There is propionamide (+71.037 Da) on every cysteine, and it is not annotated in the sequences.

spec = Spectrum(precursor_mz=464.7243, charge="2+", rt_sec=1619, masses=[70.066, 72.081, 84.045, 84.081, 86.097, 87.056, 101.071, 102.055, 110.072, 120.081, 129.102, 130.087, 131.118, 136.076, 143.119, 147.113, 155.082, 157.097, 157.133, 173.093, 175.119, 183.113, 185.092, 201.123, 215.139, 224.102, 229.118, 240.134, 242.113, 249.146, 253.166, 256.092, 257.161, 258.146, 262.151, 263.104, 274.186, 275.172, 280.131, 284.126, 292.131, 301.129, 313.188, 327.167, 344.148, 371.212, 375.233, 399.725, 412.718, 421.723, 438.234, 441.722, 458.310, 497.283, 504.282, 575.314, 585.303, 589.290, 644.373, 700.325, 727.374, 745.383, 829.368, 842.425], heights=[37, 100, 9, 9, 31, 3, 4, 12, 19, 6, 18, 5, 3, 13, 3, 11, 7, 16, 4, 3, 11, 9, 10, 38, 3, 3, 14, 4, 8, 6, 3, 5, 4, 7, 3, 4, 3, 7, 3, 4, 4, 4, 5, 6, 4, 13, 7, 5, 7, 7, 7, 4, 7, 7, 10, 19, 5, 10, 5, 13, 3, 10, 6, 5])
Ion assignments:
y1 +K 147.113
y2 +Q 275.172
y3 +Y 438.234
y4 +F 585.303
y5 +D 700.325
y6 +E 829.368
b2 +VE 229.118
b3 +D 344.148
y1-H2O 129.102
y1-NH3 130.087
y2-H2O 257.161
y2-NH3 258.146
a2 201.123
Imm-V 72.081
Imm-E-H2O 84.045
Imm-K-NH3 84.081
Imm-Q 101.071
Imm-E 102.055
Imm-F 120.081
Imm-Y 136.076
Assignment: VEDFYQK, 99%
Chemical formula: C43H61N9O14
Precursor mass error: +0.3 ppm
Share of listed intensity explained: 46%
Cleavages seen: 6 of 6
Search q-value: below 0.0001
From protein: Microtubule actin crosslinking factor 1 (MACF1, A0AAA9T0L5)
Position in protein: 5232-5238
Order not fixed by the main ion series: none

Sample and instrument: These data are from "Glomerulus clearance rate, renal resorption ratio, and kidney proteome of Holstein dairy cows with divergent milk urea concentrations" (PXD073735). The sample under study is from Bos taurus. Sample conditions: strain: German Holstein; material: kidney cortex and medulla; medium: total mixed ration, 15% crude protein. The proteins were cleaved with trypsin. Mass spectrometer: Q Exactive HF.